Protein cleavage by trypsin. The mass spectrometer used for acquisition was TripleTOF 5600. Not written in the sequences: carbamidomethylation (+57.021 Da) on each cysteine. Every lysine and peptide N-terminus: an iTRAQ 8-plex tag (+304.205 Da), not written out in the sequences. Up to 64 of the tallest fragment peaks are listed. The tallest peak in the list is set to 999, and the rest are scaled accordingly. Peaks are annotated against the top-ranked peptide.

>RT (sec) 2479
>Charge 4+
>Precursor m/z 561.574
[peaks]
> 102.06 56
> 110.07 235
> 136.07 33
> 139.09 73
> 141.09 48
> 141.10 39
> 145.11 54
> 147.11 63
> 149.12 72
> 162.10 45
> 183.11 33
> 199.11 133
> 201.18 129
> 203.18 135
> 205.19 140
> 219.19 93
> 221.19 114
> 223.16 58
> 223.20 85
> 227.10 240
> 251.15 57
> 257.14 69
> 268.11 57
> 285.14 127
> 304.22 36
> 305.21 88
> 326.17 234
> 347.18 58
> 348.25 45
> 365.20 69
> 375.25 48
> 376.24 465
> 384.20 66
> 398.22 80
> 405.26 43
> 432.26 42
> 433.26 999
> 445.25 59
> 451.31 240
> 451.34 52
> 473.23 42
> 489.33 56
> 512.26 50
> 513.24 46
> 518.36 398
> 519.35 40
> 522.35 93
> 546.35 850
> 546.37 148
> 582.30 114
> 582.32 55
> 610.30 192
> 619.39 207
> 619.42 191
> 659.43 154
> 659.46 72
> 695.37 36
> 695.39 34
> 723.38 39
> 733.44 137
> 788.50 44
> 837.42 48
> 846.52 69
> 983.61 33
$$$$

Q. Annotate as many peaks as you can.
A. immonium H = 110.07, int EP-CO = 199.11, int EP = 227.10, int HL = 251.15, intact tag = 305.21, int PEV = 326.17, a1 = 348.25, b1 = 376.24, int VFH = 384.20, int FHL = 398.22, a2 = 405.26, b2 = 433.26, y1 = 451.31, int PEVF = 473.23, int FHLN = 512.26, int EVFH = 513.24, a3 = 518.36, y2 = 522.35, b3 = 546.35, y3 = 619.42, b4 = 659.43, y4 = 733.44, b5 = 788.50, y5 = 846.52, y6 = 983.61

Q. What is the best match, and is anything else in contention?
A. AGLLEPEVFHLNPAK (confidence 99%)

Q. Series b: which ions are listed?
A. b1, b2, b3, b4 and b5.

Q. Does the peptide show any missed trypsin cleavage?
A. Missed cleavages: none.